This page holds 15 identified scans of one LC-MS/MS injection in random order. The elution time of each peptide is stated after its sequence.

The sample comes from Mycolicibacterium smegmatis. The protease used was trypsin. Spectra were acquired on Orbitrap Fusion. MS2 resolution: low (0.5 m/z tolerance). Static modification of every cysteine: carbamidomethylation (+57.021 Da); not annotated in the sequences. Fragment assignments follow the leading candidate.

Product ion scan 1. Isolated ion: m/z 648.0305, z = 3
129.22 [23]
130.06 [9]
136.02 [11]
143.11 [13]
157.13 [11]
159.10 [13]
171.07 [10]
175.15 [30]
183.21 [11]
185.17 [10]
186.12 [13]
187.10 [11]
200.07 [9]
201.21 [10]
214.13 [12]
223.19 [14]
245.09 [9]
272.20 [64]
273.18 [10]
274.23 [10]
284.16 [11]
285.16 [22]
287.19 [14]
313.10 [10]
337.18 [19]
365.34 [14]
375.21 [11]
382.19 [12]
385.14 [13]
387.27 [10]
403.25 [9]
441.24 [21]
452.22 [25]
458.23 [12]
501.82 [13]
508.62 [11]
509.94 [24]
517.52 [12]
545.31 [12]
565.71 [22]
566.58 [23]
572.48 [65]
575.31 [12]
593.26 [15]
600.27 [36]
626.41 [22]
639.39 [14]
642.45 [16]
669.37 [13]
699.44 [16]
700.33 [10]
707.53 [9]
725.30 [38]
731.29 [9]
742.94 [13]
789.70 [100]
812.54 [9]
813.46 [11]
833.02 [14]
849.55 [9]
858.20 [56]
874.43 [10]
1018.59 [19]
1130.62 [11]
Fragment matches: y1 (175.15), y3 (458.23), y5 (600.27), y6 (699.44), y7 (812.54), y13++ (725.30), y14++ (789.70), y15++ (858.20), y15+++ (572.48), b2 (129.22), b4 (365.34), b4++ (183.21), b6 (593.26), b7++ (375.21), b9++ (452.22), b10++ (501.82), b11 (1130.62), b11++ (565.71), b14++ (707.53), b15++ (742.94), y1-H2O (157.13), y3-NH3 (441.24), b6-H2O (575.31), prec-H2O+++ (642.45), imm(W) (159.10)
Peptide call: AGVHEVRPGVQIVAAPWR (confidence 0.99)
RT (min): 48.5

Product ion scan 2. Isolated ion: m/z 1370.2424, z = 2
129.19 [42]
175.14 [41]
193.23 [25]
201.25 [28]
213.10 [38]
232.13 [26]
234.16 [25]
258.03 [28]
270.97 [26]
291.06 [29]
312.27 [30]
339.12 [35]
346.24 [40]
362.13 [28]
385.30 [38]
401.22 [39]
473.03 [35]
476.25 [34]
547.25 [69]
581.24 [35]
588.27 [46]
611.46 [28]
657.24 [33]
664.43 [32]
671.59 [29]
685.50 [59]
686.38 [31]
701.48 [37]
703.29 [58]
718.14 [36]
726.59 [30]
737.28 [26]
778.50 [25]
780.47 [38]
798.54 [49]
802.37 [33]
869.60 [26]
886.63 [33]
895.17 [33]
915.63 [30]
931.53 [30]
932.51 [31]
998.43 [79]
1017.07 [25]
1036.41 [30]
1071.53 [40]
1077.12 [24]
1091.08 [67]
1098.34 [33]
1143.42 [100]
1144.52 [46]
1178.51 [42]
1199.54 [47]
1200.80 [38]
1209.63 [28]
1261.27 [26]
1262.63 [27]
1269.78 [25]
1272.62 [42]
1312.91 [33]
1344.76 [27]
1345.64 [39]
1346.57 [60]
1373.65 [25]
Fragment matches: y2 (234.16), y3 (291.06), y4 (362.13), y5 (476.25), y6 (547.25), y8 (703.29), y9 (802.37), y10 (931.53), y12 (1143.42), y13 (1272.62), b6 (685.50), b7 (798.54), b9 (998.43), b7-H2O (780.47), b6 M+1 (686.38), y12 M+1 (1144.52)
Peptide call: KKEVTVLSLAEIGVEPDEVGVANAGSK (confidence 0.99)
RT (min): 74.9

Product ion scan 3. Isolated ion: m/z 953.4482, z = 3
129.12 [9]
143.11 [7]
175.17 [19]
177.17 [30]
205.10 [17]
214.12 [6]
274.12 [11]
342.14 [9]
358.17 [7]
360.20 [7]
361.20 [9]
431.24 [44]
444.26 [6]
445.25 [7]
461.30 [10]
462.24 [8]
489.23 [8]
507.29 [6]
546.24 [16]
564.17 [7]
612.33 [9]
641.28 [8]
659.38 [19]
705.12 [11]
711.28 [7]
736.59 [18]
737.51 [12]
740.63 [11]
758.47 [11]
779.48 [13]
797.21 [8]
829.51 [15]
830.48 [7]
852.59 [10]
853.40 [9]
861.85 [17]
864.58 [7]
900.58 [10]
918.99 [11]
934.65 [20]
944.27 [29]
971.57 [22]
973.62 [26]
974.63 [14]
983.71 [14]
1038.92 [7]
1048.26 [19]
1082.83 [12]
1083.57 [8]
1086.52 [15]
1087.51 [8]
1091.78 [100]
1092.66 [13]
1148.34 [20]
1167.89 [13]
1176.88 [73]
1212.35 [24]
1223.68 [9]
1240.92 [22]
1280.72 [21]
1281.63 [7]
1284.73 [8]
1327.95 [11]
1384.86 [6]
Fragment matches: y1 (175.17), y3 (360.20), y4 (431.24), y6 (659.38), y7 (758.47), y8 (829.51), y9 (900.58), y10 (971.57), y11 (1086.52), y12 (1223.68), y12++ (612.33), y13 (1280.72), y14++ (705.12), y15++ (740.63), y17++ (861.85), y18++ (918.99), y19++ (983.71), y20++ (1048.26), y21++ (1091.78), y23++ (1176.88), y24++ (1212.35), y27++ (1327.95), y28+++ (934.65), b2 (205.10), b6 (507.29), b7 (564.17), y3-H2O (342.14), y17-H2O++ (852.59), y20-H2O++ (1038.92), b3-H2O (274.12), b4-H2O (361.20), b6-H2O (489.23), a2 (177.17), y5 or b7-H2O (546.24), y22++ or b24-H2O++ (1148.34), y8 M+1 (830.48), y11 M+1 (1087.51), y13 M+1 (1281.63)
Peptide call: GFSSGAGISEEDQNAKGHDAAAVLDAANR (confidence 0.99)
RT (min): 46.0

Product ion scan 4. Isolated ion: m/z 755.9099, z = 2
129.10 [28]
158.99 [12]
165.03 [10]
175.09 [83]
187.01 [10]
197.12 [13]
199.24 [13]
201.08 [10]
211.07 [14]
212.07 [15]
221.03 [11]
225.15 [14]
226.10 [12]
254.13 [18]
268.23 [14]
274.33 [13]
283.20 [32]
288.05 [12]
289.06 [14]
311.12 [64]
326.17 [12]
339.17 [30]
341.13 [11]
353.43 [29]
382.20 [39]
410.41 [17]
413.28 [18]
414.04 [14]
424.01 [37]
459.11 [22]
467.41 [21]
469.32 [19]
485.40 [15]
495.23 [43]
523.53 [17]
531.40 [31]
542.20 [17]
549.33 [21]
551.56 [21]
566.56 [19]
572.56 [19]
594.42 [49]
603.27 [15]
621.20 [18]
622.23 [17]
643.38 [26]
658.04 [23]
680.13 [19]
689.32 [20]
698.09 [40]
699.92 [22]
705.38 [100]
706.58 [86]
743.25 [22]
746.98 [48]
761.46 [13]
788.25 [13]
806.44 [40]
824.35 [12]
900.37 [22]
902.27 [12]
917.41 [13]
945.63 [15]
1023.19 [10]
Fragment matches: y1 (175.09), y4 (485.40), y6 (705.38), y8 (917.41), y9++ (495.23), y13++ (658.04), b2 (197.12), b3 (254.13), b4 (311.12), b7 (594.42), b9 (806.44), a4 (283.20), a5 (382.20), prec-H2O++ (746.98)
Peptide call: VPGGVIAPDYGPGRR (confidence 0.99)
RT (min): 36.3

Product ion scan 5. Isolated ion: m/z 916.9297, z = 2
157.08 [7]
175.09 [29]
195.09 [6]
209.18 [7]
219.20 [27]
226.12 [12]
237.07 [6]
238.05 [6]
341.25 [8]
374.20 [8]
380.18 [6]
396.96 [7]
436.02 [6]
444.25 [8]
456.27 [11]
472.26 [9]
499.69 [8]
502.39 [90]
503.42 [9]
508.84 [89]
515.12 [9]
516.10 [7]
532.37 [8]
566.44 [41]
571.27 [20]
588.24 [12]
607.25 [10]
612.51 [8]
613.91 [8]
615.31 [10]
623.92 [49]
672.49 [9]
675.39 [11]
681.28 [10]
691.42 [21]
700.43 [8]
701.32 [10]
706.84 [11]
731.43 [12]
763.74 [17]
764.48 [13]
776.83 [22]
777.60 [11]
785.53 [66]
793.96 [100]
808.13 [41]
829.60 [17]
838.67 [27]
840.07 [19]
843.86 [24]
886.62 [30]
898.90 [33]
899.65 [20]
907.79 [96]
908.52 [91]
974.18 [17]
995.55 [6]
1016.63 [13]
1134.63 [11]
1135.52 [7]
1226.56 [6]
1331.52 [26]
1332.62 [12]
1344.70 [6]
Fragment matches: y1 (175.09), y3 (374.20), y4 (502.39), y6 (731.43), y8 (1016.63), y8++ (508.84), y9++ (566.44), y10++ (623.92), y11++ (681.28), y13++ (793.96), b4 (472.26), b11 (1331.52), y1-H2O (157.08), y11-NH3 (1344.70), y11-H2O++ (672.49), a2 (219.20), a4 or y7++ (444.25), prec-H2O++ (907.79), y4 M+1 (503.42), b11 M+1 (1332.62)
Peptide call: FVPQDDDERNDKQAR (confidence 0.99)
RT (min): 19.9

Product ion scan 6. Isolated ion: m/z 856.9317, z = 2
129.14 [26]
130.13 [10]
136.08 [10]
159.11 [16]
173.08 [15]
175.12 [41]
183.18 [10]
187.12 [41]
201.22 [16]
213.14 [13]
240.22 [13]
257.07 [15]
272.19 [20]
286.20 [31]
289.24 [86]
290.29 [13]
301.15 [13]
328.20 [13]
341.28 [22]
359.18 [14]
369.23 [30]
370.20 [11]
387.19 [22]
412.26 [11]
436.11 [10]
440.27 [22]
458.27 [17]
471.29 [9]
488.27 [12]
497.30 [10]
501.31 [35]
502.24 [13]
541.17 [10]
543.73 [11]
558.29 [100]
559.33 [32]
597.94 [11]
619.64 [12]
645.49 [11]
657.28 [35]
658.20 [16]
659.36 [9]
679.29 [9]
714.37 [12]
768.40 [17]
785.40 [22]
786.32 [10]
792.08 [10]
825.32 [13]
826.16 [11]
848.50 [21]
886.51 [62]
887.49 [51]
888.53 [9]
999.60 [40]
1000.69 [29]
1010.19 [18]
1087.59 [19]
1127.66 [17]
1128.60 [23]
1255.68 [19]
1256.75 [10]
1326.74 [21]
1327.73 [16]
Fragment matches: y1 (175.12), y2 (289.24), y4 (501.31), y5 (558.29), y6 (657.28), y7 (785.40), y8 (886.51), y9 (999.60), y10 (1127.66), y11 (1255.68), y12 (1326.74), b2 (187.12), b3 (286.20), b4 (387.19), b5 (458.27), b7 (714.37), y2-NH3 (272.19), y7-NH3 (768.40), b4-H2O (369.23), b5-H2O (440.27), a2 (159.11), a4 (359.18), b4-H2O M+1 (370.20), y4 M+1 (502.24), y5 M+1 (559.33), y6 M+1 (658.20), y7 M+1 (786.32), y9 M+1 (1000.69), y11 M+1 (1256.75), y12 M+1 (1327.73)
Peptide call: DAVTAQQITQVGPDNR (confidence 0.99)
RT (min): 47.2

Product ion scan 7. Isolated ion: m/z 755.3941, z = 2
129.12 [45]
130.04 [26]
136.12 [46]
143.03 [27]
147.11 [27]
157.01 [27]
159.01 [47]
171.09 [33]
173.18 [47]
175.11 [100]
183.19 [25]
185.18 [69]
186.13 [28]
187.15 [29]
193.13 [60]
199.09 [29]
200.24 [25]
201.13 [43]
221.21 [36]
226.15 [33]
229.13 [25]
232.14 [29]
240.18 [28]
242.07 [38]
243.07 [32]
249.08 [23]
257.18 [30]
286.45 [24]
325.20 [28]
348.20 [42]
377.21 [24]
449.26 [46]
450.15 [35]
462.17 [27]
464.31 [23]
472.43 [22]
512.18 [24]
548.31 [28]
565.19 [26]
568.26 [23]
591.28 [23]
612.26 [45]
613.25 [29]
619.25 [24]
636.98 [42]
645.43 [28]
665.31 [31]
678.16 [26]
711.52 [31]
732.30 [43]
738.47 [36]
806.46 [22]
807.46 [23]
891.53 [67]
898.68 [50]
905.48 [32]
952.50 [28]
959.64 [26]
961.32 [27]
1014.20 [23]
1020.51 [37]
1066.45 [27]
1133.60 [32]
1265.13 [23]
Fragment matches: y1 (175.11), y2 (232.14), y8 (891.53), y9 (1020.51), y10 (1133.60), y11++ (645.43), b2 (221.21), b3 (377.21), b5 (619.25), b8 (952.50), b9 (1066.45), y1-H2O (157.01), b7-NH3 (806.46), a2 (193.13), a5 (591.28), imm(Y) (136.12)
Peptide call: GYRLEGFENVLGR (confidence 0.99)
RT (min): 65.5

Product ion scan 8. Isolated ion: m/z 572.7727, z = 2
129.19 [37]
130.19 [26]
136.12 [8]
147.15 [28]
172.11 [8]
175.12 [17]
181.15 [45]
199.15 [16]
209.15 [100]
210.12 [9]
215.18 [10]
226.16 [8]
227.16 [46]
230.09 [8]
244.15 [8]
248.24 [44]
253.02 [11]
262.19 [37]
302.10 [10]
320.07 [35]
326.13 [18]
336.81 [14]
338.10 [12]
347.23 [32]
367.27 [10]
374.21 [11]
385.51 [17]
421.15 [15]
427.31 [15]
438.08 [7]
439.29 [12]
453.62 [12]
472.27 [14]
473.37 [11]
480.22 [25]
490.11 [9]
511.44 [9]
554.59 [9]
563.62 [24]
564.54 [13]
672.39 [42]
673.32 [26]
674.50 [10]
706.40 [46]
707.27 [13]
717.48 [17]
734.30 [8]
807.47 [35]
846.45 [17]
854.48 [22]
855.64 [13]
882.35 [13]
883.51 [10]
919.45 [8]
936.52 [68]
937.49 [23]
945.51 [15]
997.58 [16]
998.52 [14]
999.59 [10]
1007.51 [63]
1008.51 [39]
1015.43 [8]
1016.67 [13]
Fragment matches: y1 (175.12), y4 (480.22), y6 (706.40), y7 (807.47), y8 (936.52), y9 (1007.51), b2 (209.15), b3 (338.10), b4 (439.29), y2-NH3 (215.18), y8-NH3 (919.45), b4-H2O (421.15), a2 (181.15), y6 M+1 (707.27), y8 M+1 (937.49), y9 M+1 (1008.51)
Peptide call: HAETPEFTGR (confidence 0.99)
RT (min): 23.3

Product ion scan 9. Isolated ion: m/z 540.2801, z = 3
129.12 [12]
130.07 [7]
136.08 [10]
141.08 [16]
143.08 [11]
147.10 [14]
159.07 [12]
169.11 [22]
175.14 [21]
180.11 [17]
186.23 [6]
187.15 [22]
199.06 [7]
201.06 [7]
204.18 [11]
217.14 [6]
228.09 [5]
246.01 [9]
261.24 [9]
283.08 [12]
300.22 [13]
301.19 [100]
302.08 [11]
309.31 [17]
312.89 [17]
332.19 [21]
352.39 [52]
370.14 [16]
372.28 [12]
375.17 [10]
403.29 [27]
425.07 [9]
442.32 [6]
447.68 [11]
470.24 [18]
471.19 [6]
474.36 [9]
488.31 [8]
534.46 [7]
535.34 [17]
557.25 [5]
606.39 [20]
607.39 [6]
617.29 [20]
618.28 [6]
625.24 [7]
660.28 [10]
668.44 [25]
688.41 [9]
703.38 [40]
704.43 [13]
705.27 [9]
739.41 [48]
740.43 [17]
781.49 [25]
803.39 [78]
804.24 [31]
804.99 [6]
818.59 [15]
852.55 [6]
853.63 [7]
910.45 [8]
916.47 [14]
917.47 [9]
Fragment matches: y1 (147.10), y2 (204.18), y3 (301.19), y4 (372.28), y5 (535.34), y6 (606.39), y7 (703.38), y7++ (352.39), b4 (470.24), b5 (617.29), b5++ (309.31), b6 (688.41), b7 (803.39), b8 (916.47), y1-H2O (129.12), y2-H2O (186.23), a4 (442.32), imm(Y) (136.08), b4 M+1 (471.19), y6 M+1 (607.39), b5 M+1 (618.28), y7 M+1 (704.43), b7 M+1 (804.24), b8 M+1 (917.47)
Peptide call: LRAEM(ox)ADLPAYAPGK (confidence 0.99)
RT (min): 37.5

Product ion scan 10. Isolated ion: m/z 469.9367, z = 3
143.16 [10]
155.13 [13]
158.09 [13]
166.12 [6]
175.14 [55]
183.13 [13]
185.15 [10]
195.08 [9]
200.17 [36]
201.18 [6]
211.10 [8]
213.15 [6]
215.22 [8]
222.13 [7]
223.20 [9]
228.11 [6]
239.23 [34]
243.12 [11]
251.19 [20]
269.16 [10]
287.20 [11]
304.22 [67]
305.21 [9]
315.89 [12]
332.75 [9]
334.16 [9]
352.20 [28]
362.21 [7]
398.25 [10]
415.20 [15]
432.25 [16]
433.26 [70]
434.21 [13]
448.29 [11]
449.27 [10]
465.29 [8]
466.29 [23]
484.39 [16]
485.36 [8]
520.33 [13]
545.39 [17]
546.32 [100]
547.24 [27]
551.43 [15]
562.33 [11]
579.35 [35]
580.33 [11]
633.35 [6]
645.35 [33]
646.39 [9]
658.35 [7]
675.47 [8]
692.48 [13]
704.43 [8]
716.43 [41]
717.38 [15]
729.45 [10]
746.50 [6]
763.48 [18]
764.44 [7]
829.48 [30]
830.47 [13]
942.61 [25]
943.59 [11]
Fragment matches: y1 (175.14), y2 (304.22), y3 (433.26), y4 (546.32), y5 (645.35), y6 (716.43), y7 (829.48), y8 (942.61), b2 (228.11), b4 (466.29), b5 (579.35), b6 (692.48), b7 (763.48), y1-NH3 (158.09), y2-NH3 (287.20), b2-NH3 (211.10), b4-H2O (448.29), b5-NH3 (562.33), b6-NH3 (675.47), b7-NH3 (746.50), a2 (200.17), y3-H2O or y7++ (415.20), b8++ or y11+++ (432.25), y3 M+1 (434.21), y4 M+1 (547.24), b5 M+1 (580.33), y5 M+1 (646.39), y6 M+1 (717.38), b7 M+1 (764.44), y7 M+1 (830.47), y8 M+1 (943.59)
Peptide call: NLTHLIAVLEER (confidence 0.99)
RT (min): 77.9

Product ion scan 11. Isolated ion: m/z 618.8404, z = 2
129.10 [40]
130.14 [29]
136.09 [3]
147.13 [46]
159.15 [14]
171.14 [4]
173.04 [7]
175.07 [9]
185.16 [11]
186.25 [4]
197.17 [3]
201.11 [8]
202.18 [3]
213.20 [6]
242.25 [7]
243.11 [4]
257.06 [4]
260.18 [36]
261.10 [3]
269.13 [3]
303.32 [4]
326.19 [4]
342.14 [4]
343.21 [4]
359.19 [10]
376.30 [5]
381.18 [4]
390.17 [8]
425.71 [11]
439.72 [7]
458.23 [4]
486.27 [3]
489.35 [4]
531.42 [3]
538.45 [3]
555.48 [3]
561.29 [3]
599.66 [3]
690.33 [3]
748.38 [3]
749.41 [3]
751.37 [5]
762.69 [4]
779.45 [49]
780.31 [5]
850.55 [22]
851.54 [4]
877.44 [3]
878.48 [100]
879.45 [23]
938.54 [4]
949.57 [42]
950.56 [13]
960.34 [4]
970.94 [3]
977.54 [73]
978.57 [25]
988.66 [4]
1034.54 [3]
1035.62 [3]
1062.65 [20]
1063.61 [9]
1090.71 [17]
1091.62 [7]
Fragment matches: y1 (147.13), y2 (260.18), y3 (359.19), y7 (779.45), b2 (343.21), b3 (458.23), b7 (878.48), b8 (977.54), b9 (1090.71), y1-H2O (129.10), y2-H2O (242.25), y8-NH3 (877.44), b2-NH3 (326.19), b5-H2O (690.33), a6 (751.37), a7 (850.55), a9 (1062.65), imm(Y) (136.09), y7 M+1 (780.31), b7 M+1 (879.45), b8 M+1 (978.57), b9 M+1 (1091.62)
Peptide call: WRDYSAVVIK (confidence 0.99)
RT (min): 41.8

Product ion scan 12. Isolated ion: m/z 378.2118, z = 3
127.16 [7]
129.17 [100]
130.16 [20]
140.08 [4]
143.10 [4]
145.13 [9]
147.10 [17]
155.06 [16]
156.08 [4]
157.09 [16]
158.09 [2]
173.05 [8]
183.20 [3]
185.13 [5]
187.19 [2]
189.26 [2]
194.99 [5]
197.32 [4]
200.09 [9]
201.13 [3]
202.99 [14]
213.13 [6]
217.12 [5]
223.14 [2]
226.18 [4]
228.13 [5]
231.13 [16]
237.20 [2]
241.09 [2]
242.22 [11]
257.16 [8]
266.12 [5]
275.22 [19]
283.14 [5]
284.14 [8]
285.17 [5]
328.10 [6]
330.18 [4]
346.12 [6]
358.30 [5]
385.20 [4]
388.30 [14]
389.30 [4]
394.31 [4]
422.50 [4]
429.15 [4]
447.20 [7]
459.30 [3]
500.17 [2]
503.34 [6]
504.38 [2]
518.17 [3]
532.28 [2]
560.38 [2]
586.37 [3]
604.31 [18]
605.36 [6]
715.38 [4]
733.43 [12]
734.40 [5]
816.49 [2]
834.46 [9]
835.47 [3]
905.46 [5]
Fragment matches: y1 (147.10), y2 (275.22), y3 (388.30), y4 (503.34), y5 (604.31), y6 (733.43), y7 (834.46), y8 (905.46), b2 (157.09), b3 (228.13), y2-H2O (257.16), y5-H2O (586.37), y6-H2O (715.38), y7-H2O (816.49), a3 (200.09), a2 or y1-H2O (129.17), y3 M+1 (389.30), y4 M+1 (504.38), y5 M+1 (605.36), y6 M+1 (734.40), y7 M+1 (835.47)
Peptide call: VGAATETDLKK (confidence 0.99)
RT (min): 20.4

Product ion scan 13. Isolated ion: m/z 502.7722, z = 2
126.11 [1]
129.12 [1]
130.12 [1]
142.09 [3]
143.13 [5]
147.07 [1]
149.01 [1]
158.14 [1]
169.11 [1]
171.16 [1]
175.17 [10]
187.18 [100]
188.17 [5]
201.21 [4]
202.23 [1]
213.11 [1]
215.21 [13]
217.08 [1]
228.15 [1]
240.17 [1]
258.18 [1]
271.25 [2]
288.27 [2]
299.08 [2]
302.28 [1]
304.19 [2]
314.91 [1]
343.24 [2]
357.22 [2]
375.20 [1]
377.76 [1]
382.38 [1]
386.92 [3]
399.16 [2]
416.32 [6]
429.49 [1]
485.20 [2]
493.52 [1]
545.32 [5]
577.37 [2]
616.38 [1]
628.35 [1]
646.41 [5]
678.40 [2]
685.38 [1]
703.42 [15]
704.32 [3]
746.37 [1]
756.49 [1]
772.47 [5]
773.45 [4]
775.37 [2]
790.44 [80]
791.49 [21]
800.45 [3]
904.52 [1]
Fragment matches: y1 (175.17), y2 (288.27), y3 (416.32), y4 (545.32), y5 (646.41), y6 (703.42), y7 (790.44), b2 (215.21), y6-H2O++ (343.24), y7-H2O (772.47), y7-H2O++ (386.92), a2 (187.18), y6 M+1 (704.32), y7 M+1 (791.49)
Peptide call: TLSGTEQIR (confidence 0.99)
RT (min): 25.5

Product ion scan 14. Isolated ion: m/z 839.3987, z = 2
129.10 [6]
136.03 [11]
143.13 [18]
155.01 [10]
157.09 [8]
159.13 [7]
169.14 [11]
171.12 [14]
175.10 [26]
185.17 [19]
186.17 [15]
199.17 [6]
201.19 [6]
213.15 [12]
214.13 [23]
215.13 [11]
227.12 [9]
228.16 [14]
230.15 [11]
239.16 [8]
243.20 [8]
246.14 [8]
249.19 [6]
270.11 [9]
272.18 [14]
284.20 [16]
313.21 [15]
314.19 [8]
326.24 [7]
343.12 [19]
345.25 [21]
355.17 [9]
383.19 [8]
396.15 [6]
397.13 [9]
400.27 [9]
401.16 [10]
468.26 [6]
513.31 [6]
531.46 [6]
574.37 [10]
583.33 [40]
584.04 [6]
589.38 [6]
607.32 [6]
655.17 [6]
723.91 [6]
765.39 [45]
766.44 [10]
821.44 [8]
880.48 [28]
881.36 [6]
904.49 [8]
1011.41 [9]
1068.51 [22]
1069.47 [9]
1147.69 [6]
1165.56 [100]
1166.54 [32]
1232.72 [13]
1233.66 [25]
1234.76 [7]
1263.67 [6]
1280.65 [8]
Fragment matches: y1 (175.10), y2 (246.14), y3 (345.25), y5 (607.32), y7 (765.39), y8 (880.48), y9 (1011.41), y10 (1068.51), y11 (1165.56), y11++ (583.33), y12 (1280.65), b2 (171.12), b3 (284.20), b5 (513.31), y1-H2O (157.09), y2-H2O (228.16), y5-H2O (589.38), y11-H2O++ (574.37), y12-NH3 (1263.67), a2 (143.13), y7 M+1 (766.44), y8 M+1 (881.36), y10 M+1 (1069.47), y11 M+1 (1166.54)
Peptide call: GLINDPGMDGTFDVAR (confidence 0.99)
RT (min): 78.3

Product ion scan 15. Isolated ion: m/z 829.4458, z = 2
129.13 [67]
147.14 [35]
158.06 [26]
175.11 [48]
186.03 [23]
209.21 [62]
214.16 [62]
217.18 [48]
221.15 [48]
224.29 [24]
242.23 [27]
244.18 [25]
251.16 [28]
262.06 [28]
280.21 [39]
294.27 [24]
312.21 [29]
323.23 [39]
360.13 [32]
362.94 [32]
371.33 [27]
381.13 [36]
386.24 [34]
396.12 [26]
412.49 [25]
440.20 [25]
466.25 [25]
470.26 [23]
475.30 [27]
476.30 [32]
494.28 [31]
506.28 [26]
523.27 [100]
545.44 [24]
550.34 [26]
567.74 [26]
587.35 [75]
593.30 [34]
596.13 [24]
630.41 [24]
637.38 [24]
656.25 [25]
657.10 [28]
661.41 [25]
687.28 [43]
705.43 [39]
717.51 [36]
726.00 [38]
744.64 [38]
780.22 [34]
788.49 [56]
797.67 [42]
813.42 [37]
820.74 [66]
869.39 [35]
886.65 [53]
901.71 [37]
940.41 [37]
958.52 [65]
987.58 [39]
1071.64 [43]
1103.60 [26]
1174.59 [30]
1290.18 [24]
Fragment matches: y1 (175.11), y5 (587.35), y7 (813.42), b2 (209.21), b3 (280.21), b4 (381.13), b5 (494.28), b6 (593.30), b9 (958.52), b10 (1071.64), y1-NH3 (158.06), y11-H2O++ (630.41), b3-H2O (262.06), a5 (466.25), prec-H2O++ (820.74)
Peptide call: AHATLVDHLIPPM(ox)AR (confidence 0.99)
RT (min): 42.3